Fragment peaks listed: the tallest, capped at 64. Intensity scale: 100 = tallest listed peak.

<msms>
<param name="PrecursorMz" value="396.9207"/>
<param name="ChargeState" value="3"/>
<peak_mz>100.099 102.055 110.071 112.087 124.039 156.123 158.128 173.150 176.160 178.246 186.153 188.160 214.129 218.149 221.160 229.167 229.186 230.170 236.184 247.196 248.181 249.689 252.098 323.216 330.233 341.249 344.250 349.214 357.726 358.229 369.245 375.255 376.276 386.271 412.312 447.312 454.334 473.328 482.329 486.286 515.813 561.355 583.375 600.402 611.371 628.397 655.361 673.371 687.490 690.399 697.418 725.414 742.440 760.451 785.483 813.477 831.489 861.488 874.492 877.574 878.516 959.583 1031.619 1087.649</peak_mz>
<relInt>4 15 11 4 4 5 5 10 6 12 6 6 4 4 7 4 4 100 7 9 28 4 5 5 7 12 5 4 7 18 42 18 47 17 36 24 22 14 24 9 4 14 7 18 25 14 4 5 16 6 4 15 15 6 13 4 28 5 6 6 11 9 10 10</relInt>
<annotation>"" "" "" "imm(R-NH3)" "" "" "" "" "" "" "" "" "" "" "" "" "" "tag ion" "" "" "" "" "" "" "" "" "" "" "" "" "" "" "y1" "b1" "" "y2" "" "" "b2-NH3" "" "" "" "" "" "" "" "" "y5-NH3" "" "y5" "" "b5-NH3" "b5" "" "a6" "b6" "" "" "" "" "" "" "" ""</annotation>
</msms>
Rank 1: [+229.1629]-RLGDAAK[+229.1629]
ID confidence: good, 90%
Modifications: a TMT 6/10/11-plex tag on the N-terminus and a TMT 6/10/11-plex tag on K7
Molecular formula: C46[13C]8H95N13[15N]2O14
Calculated mass: 1187.7392 Da
Precursor error: +0.9 ppm
Bonds covered: 4 of 6
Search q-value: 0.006
Measured neutral mass: 1187.740 Da
Stretches of unproven order: G3-A5

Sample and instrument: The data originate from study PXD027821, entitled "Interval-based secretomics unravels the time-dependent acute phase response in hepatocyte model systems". The analysed material came from Homo sapiens. Conditions of this sample: material: secretome (cell culture supernatant). The proteins underwent trypsin digestion. Measurements were performed with Q Exactive as the instrument.